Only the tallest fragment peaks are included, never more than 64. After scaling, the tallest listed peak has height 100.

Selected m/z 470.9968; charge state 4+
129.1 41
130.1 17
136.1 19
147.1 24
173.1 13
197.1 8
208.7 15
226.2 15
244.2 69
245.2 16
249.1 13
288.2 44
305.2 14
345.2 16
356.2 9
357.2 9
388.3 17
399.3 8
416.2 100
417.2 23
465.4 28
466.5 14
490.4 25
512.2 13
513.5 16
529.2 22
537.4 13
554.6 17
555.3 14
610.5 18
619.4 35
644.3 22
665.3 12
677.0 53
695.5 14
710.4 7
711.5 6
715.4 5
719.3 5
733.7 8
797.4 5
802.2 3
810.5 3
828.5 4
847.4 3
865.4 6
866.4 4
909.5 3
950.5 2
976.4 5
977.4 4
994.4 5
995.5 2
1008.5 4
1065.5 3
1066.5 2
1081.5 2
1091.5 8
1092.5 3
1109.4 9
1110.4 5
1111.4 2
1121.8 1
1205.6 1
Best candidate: RMQLN(deam)EELRHEVTPK (confidence 0.98)
Monoisotopic mass: 1879.9574 Da; Error: +0.4 ppm; Observed mass: 1879.958 Da
Interpreted peaks:
mz,ion
129.1,a_1 or y_1-H2O
147.1,y_1
173.1,y_3²⁺
208.7,b_3²⁺
226.2,y_2-H2O
244.2,y_2
288.2,b_2
345.2,y_3
388.3,a_3
399.3,b_3-NH3
416.2,b_3
417.2,b_3 iso1
490.4,y_8²⁺
512.2,b_4-NH3
529.2,b_4
554.6,y_9²⁺
610.5,y_10-H2O²⁺
619.4,y_10²⁺
644.3,b_5
677.0,y_11²⁺
710.4,y_6
719.3,b_11²⁺
733.7,y_12²⁺
797.4,y_13²⁺
810.5,b_13-H2O²⁺

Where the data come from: Proteins were proteolysed with trypsin. Mass spectrometer: Orbitrap Fusion. Fragmentation method: HCD. Expect fragment mass errors of up to 0.5 m/z.